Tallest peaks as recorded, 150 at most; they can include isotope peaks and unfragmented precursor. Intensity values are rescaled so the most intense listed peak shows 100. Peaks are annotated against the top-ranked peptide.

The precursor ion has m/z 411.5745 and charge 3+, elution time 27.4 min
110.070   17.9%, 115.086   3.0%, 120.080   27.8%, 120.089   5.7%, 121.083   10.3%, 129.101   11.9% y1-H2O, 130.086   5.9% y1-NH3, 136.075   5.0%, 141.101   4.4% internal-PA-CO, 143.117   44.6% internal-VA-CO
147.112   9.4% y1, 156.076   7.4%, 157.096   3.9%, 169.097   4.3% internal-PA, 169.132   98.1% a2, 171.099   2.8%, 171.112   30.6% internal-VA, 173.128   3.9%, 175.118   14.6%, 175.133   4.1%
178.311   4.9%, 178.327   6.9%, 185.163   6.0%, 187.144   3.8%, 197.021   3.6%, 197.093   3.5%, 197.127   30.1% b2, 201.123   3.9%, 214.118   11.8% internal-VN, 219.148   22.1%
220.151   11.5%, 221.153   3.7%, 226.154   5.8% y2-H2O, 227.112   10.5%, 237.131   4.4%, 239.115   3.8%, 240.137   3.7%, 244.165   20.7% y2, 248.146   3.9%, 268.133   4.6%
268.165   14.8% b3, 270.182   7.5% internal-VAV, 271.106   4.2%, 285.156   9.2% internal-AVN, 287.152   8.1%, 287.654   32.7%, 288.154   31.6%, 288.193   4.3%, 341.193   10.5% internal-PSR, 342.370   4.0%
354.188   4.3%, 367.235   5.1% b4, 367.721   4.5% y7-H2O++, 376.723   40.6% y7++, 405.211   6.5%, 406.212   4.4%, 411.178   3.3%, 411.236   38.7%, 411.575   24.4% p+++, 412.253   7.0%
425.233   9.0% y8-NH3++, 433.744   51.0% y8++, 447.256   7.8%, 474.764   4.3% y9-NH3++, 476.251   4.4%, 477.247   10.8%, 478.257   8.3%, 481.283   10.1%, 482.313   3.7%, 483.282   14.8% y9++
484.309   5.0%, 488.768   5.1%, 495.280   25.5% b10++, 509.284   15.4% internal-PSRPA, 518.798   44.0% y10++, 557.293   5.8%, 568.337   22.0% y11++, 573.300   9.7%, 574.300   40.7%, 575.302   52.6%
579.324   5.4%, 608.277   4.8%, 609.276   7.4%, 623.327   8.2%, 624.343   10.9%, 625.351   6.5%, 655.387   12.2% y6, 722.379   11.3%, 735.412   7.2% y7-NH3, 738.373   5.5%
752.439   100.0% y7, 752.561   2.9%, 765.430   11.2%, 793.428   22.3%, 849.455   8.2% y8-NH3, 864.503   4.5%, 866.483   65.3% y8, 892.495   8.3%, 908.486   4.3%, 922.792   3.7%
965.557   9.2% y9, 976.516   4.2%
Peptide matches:
1) PVAVNPSRPAPK, probability 99%
Mods: none | Molecular formula: C55H93N17O15 | Explained intensity: 55% | Cleavages seen: 8 of 11 | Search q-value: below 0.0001 | Peptide ends: one end was not made by the enzyme | Order not shown by the fragments: S7-A10

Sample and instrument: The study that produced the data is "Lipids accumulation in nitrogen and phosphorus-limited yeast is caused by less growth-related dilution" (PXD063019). The study covers Yarrowia lipolytica and Rhodotorula toruloides. Conditions of this sample: strain: IFO0880; material: cells; method: label-free data-dependent acquisition, Orbitrap Fusion Lumos. Protease used: trypsin. How were the ions fragmented? By HCD.